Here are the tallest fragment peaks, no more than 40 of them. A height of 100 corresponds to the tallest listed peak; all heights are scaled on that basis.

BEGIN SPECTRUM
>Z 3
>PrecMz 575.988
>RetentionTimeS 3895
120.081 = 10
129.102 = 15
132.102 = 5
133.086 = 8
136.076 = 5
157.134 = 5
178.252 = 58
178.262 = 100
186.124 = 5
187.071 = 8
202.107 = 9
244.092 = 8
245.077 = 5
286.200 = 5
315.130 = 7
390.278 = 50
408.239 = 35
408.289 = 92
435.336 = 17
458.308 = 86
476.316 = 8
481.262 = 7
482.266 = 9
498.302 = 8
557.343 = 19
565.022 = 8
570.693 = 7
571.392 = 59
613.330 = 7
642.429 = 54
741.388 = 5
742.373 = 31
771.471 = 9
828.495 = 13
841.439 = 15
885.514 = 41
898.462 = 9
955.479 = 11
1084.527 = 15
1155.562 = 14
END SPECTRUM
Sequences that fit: {"GKVNVDEVGGEALGRLL": "99%"}
Molecular formula: C74H128N22O25; Share of listed intensity explained: 49%; Bonds covered: 13 of 16; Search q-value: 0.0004; Protein match: Hemoglobin subunit beta (HBB, P68871); Measured neutral mass: 1724.942 Da
Assignments: 132.102 y1 | 186.124 b2 | 187.071 internal GE | 244.092 internal GGE | 245.077 internal DE | 286.200 y5^2 | 315.130 internal GGEA | 458.308 y4 | 481.262 y14^3 | 498.302 b5 | 571.392 y5 | 613.330 b6 | 642.429 y6 | 741.388 b15^2 | 742.373 b7 | 771.471 y7 | 828.495 y8 | 841.439 b8 | 885.514 y9 | 898.462 b9 | 955.479 b10 | 1084.527 b11 | 1155.562 b12

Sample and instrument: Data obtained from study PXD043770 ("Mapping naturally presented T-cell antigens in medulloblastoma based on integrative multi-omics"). Origin (species): Homo sapiens. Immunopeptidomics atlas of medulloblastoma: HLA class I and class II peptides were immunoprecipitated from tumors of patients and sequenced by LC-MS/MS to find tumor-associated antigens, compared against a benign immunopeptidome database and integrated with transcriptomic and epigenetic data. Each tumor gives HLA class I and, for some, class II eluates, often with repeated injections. Sample conditions: material: brain tumor tissue; clinical group: medulloblastoma; extract: HLA class II immunoprecipitation (Tü39 and L243). Measurement was carried out with no protease digestion. The spectra come from Orbitrap Fusion Lumos, and fragmentation was by HCD.